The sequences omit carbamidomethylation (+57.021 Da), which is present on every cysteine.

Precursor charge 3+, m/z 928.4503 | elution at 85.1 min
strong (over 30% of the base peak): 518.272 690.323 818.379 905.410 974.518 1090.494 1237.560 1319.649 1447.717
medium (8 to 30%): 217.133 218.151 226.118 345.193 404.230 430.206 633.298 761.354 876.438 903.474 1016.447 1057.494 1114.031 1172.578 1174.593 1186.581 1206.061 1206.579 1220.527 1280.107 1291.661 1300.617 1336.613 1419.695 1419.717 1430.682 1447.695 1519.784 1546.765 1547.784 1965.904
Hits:
1. AGPFGQLFRPDNFVFGQSGAGN(deam)NWAK (0.90)
2. AGPFGQLFRPDNFVFGQSGAGNN(deam)WAK (0.10)
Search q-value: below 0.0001
From protein: Tubulin beta chain (SMACR_00640, A0A8S8ZB69)
Protein positions: 32-57
Species: Sordaria macrospora
Precursor neutral mass: 2782.329 Da
Order not shown by the fragments: A1-P3, Q6-F8, P10-D11, N12-F13, G16-Q17, A25-K26
Labelled peaks, taking the likeliest candidate:
218.151  y(2)
404.230  y(3)
518.272  y(4)
633.298  y(5)
690.323  y(6)
761.354  y(7)
818.379  y(8)
905.410  y(9)
1090.494  y(11)
1237.560  y(12)
1336.613  y(13)
1965.904  y(18)
1206.061  y(22)²⁺
226.118  b(3)
430.206  b(5)
974.518  b(9)
1186.581  b(11)
1447.717  b(13)
1546.765  b(14)
1016.447  y(10)-NH3
1220.527  y(12)-NH3
1319.649  y(24)-NH3²⁺
1430.682  b(13)-NH3
1419.717  a(13)

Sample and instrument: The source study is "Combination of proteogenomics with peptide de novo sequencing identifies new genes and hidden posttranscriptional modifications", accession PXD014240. Sampled organism(s): Sordaria macrospora. Experimental condition: strain: R19027 (wild type); genotype: wild type; genome: PRJNA391581; material: mycelium; time: 7 days; medium: BMM liquid medium; method: trypsin digestion, pH 8. The proteins underwent trypsin digestion.